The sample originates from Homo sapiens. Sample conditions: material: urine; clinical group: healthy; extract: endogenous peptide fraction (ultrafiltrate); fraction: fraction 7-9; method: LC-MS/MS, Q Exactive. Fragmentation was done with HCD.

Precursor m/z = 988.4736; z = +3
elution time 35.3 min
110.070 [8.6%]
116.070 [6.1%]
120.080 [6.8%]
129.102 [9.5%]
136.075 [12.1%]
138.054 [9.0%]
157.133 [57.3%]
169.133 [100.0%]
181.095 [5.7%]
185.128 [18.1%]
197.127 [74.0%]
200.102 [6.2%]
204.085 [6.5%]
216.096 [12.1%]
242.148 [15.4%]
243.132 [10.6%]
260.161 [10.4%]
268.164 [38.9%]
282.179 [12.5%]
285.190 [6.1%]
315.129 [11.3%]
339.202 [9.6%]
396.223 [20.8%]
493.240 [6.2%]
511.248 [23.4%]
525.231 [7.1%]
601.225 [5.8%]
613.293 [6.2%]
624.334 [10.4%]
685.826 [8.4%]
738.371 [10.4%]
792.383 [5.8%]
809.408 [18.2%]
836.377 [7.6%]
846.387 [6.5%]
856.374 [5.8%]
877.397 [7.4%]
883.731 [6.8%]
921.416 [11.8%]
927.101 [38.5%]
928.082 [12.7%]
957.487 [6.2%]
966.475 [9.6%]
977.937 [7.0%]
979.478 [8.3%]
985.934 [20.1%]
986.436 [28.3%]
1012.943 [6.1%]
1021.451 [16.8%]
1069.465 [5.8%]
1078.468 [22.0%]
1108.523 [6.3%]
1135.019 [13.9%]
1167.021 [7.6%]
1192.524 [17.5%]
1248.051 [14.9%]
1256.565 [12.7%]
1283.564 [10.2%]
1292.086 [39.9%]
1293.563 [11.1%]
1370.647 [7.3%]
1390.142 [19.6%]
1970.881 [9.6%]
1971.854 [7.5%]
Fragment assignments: 136.075 imm(Y), 157.133 a(2), 185.128 b(2), 242.148 y(2)-H2O, 243.132 y(2)-NH3, 260.161 y(2), 268.164 internal PVA, 282.179 b(3), 315.129 internal AQD, 396.223 internal PVAQ, 511.248 internal PVAQD, 601.225 internal PSDWD, 624.334 internal PVAQDL, 685.826 y(12)++, 836.377 y(14)++, 985.934 y(17)++, 986.436 y(17)++ M+1, 1012.943 y(18)-NH3++, 1021.451 y(18)++, 1069.465 y(19)-H2O++, 1078.468 y(19)++, 1135.019 y(20)++, 1192.524 y(21)++, 1248.051 y(22)-NH3++, 1256.565 y(22)++, 1283.564 y(23)-NH3++, 1292.086 y(23)++, 1370.647 y(12), 1390.142 y(25)++, 1970.881 y(17)
Best match: AIPVAQDLNAPSDWDSRGKDSYETSQL 90%
PTMs: none; Share of listed intensity explained: 52%; Protein: Osteopontin (SPP1, P10451); Location: 204-230; Species: Homo sapiens